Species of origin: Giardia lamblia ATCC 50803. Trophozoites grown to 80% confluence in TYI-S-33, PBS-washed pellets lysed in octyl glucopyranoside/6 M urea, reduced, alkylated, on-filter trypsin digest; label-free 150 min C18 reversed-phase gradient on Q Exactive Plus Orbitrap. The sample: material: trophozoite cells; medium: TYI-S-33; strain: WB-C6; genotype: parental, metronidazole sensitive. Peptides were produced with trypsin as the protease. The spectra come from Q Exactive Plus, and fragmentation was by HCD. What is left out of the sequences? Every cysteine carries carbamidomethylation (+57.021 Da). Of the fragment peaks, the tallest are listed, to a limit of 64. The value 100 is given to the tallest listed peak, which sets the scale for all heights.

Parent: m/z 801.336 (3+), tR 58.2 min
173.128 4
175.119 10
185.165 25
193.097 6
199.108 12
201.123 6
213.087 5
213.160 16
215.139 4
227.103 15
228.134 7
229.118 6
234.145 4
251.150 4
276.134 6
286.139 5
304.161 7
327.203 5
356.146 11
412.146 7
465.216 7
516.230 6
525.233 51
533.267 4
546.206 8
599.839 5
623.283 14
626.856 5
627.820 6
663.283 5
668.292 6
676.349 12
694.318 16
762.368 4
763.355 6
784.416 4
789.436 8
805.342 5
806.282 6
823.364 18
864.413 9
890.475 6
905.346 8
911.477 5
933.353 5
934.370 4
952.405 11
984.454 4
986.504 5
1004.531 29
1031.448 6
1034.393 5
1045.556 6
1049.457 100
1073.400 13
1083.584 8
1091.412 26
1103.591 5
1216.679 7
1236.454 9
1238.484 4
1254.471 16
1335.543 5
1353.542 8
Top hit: TPGTCECVEGYVPEEAGTGCTK (confident, 99%)
Molecular formula: C97H152N26O39S3 | Share of listed intensity explained: 58% | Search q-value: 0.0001 | Neutral mass: 2400.986 Da | Residues the ladder does not order: T1-P2, G3-C7, G17-T18, G19-K22
Fragment annotation: 199.108 [b2], 201.123 [int. VE-CO], 227.103 [int. PE], 228.134 [a3], 229.118 [int. VE], 286.139 [int. VEG], 356.146 [int. PEE], 465.216 [y4], 516.230 [y10-H2O++], 525.233 [y10++], 623.283 [y6], 694.318 [y7], 806.282 [b7], 823.364 [y8], 905.346 [b8], 952.405 [y9], 1031.448 [y10-H2O], 1034.393 [b9], 1049.457 [y10], 1073.400 [b10-H2O], 1091.412 [b10], 1236.454 [b11-H2O], 1254.471 [b11], 1335.543 [b12-H2O], 1353.542 [b12]